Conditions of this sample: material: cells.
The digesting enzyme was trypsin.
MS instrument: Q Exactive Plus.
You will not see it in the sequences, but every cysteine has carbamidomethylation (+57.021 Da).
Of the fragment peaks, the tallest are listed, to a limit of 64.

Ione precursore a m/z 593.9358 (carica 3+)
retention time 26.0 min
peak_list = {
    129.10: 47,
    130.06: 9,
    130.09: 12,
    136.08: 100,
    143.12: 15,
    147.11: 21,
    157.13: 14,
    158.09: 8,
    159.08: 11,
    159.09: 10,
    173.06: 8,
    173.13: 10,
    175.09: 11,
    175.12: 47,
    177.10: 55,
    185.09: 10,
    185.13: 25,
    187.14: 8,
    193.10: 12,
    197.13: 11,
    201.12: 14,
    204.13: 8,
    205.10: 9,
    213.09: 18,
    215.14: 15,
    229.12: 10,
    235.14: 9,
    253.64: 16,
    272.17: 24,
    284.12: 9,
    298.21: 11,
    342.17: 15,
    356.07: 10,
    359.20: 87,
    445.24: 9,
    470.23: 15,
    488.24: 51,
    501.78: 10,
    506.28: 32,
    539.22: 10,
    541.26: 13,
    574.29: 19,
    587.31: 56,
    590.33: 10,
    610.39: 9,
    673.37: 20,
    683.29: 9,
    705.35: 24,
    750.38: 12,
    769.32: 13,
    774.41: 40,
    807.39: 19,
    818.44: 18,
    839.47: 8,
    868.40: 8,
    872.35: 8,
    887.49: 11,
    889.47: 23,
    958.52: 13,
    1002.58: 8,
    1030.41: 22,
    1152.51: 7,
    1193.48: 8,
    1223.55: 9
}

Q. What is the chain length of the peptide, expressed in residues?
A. Number of residues: 17.

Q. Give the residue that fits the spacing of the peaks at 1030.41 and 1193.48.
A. The distance between the peaks is 163.07, which fits the residue mass of tyrosine (Y), 163.06.

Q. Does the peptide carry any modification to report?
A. No, none.

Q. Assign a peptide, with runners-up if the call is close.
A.
#1 GFGGTHADETGYVEPSR, firm, 99%

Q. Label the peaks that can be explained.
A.
ion	m/z
y1	175.12
y3	359.20
y4	488.24
y5	587.31
y6	750.38
y7	807.39
y10	1152.51
y11	1223.55
b2	205.10
b9	872.35
b11	1030.41
b12	1193.48
y1-NH3	158.09
y3-NH3	342.17
y4-H2O	470.23
a2	177.10
internal GT	159.08
internal PS	185.09
internal VE-CO	201.12
internal VE	229.12
imm(Y)	136.08
Likely co-fragmented peptide: ETALTVQAEAR [z=2] - y5 574.29, y7 774.41, y8 887.49, y9 958.52